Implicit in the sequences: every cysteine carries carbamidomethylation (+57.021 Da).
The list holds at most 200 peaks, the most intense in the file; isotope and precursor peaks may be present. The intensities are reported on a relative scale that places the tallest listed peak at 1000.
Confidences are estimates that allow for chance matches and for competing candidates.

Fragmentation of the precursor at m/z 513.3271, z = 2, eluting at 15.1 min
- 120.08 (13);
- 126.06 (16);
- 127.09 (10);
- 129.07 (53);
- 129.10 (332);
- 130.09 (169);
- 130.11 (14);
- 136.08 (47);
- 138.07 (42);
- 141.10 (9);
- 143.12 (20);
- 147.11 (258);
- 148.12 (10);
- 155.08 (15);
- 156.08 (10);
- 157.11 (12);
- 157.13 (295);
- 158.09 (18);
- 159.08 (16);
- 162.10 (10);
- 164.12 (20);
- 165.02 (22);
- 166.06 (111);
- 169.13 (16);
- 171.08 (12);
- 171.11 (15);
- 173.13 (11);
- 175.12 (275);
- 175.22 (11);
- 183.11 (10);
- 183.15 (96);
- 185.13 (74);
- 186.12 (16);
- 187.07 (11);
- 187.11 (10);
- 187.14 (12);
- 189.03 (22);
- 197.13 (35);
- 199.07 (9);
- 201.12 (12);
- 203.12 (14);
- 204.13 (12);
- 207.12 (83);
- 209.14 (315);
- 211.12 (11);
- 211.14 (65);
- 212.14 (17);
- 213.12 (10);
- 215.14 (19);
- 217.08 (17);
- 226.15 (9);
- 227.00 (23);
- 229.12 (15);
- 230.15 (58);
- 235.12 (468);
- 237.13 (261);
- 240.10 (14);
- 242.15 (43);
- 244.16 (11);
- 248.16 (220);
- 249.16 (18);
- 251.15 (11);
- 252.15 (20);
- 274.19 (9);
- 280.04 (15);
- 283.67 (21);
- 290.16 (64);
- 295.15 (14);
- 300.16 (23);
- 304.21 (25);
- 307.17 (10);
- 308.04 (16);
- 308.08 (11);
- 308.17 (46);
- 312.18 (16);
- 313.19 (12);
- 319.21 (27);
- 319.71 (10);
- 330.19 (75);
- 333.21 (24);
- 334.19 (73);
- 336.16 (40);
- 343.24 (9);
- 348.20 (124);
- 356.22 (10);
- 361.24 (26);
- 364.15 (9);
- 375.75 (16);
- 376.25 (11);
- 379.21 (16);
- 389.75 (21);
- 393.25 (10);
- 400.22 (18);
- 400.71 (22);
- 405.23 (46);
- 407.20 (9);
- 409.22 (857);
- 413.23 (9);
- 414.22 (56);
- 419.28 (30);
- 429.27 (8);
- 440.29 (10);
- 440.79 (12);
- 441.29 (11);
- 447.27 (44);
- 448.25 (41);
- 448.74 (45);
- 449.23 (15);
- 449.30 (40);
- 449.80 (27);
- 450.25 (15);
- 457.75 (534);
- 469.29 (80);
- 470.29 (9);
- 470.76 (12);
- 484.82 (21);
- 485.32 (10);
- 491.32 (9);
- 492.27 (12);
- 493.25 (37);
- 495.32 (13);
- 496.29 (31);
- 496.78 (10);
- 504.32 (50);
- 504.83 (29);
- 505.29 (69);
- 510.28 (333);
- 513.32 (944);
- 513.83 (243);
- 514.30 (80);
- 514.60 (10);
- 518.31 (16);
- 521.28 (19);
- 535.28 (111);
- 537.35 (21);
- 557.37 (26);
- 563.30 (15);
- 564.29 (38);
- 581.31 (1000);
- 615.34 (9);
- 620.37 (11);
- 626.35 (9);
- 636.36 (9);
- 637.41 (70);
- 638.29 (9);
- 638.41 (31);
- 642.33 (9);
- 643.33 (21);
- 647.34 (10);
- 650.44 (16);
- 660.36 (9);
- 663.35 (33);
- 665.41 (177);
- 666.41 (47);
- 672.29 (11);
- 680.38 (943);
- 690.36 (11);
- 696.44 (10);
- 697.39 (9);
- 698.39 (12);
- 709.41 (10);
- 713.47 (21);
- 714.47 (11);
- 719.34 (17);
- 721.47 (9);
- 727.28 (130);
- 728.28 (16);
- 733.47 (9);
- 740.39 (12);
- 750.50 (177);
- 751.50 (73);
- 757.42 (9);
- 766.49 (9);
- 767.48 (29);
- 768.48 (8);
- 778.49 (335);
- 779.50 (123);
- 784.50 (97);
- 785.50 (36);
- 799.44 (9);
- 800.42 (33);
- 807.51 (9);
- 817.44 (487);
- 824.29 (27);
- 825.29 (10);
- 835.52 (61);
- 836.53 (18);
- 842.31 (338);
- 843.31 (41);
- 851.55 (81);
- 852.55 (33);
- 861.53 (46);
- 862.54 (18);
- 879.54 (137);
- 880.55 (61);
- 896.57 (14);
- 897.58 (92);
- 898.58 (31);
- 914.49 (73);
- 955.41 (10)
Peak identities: 147.11 = y1 | 248.16 = y2 | 361.24 = y3 | 713.47 = y6 | 784.50 = y7 | 897.58 = y8 | 449.30 = y8^2 | 484.82 = y9^2 | 129.07 = b2 | 242.15 = b3 | 313.19 = b4 | 469.29 = b5 | 283.67 = b6^2 | 665.41 = b7 | 333.21 = b7^2 | 778.49 = b8 | 389.75 = b8^2 | 879.54 = b9 | 129.10 = y1-18 | 130.09 = y1-17 | 230.15 = y2-18 | 343.24 = y3-18 | 696.44 = y6-17 | 766.49 = y7-18 | 767.48 = y7-17 | 440.79 = y8-17^2 | 861.53 = b9-18 | 441.29 = a5 | 637.41 = a7 | 750.50 = a8 | 851.55 = a9 | 504.32 = p-18^2 | 130.11 = y1-18+i | 148.12 = y1+i | 249.16 = y2+i | 449.80 = y8^2+i | 470.29 = b5+i | 485.32 = y9^2+i | 504.83 = p-18^2+i | 666.41 = b7+i | 714.47 = y6+i | 751.50 = a8+i | 768.48 = y7-17+i | 779.50 = b8+i | 785.50 = y7+i | 852.55 = a9+i | 862.54 = b9-18+i | 880.55 = b9+i | 898.58 = y8+i
Rank 1: GALARPVLTK
ID confidence: 0.99
Modified residues: none; Theoretical neutral mass: 1024.6393 Da; Mass error: +0.3 ppm; Explained intensity: 24%; Cleavages seen: 9 of 9; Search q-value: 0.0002; Species: Homo sapiens; Measured neutral mass: 1024.640 Da; Order not shown by the fragments: none

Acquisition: Species sampled: Homo sapiens. Digestion was done with trypsin. The measurements used Orbitrap Exploris 480 as the mass spectrometer and HCD for fragmentation.